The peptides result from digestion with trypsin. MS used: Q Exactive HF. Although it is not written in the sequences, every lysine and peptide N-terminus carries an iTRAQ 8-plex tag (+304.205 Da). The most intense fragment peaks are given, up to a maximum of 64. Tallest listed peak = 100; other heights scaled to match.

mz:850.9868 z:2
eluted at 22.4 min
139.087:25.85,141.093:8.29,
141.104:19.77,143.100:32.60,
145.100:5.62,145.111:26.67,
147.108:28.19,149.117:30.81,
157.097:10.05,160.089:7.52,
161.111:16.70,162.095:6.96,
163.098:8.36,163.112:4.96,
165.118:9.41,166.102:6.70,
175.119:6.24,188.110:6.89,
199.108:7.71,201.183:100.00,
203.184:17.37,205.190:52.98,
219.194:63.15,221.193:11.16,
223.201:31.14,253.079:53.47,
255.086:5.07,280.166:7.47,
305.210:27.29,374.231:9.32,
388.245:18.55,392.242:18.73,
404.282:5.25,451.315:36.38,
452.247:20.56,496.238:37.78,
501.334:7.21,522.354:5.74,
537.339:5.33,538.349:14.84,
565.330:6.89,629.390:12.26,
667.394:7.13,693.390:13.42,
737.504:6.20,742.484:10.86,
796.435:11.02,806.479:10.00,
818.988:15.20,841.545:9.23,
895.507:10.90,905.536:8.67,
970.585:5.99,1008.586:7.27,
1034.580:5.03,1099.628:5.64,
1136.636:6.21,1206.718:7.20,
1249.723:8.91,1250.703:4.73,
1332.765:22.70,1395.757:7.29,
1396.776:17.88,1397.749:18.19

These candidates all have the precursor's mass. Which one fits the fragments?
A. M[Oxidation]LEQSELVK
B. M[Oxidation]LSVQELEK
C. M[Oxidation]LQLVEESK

Option C, M[Oxidation]LQLVEESK. The matched b and y ions number 5 for A, 5 for B and 14 for C.

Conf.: high, 99%
What each peak is: whole tag at 305.21, y1+ at 451.32, b1+ at 452.25, b2-CH4SO+ at 501.33, a2+ at 537.34, y2+ at 538.35, b2+ at 565.33, b3-CH4SO+ at 629.39, y3+ at 667.39, b3+ at 693.39, y4+ at 796.44, b4+ at 806.48, prec-CH4SO++ at 818.99, b5-CH4SO+ at 841.55, y5+ at 895.51, b5+ at 905.54, b6-CH4SO+ at 970.59, y6+ at 1008.59, b6+ at 1034.58, b7-CH4SO+ at 1099.63, y7+ at 1136.64, y8+ at 1249.72